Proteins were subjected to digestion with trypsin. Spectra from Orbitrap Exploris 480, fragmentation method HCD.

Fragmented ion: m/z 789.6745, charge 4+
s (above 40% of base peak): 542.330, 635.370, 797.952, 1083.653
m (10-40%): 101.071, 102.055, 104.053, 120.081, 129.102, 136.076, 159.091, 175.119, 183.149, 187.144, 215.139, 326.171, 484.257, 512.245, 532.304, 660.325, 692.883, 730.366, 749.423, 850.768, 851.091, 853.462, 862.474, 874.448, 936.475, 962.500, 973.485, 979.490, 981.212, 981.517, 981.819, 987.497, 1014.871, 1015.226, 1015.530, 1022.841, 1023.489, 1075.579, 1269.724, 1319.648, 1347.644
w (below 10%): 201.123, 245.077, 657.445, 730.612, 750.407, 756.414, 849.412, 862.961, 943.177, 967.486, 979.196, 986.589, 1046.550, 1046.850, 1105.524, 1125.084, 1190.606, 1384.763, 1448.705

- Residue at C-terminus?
  It is arginine (R).

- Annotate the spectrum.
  {"y13^2+": 797.952, "y9": 1083.653, "y9^2+": 542.330, "y10^2+": 635.370, "internal PLD": 326.171, "y13^3+": 532.304, "a2": 187.144, "b11": 1319.648, "b2": 215.139, "y11^2+": 692.883, "immonium W": 159.091, "immonium Y": 136.076, "b11^2+": 660.325, "b8": 962.500, "immonium E": 102.055, "y14^2+": 862.474, "y12^2+": 749.423, "y10": 1269.724, "b9": 1075.579, "y25^3+": 1014.871, "y1": 175.119, "immonium Q": 101.071, "y14-H2O^2+": 853.462, "internal DE": 245.077, "y5": 657.445, "y11": 1384.763, "b7": 849.412, "b10": 1190.606, "internal SI": 201.123}

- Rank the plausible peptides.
  ITDYAERLIDELEPLDWPESIKLLQR
P(correct): 99%

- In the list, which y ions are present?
  y1, y5, y9, y10, y11, y12, y13, y14 and y25.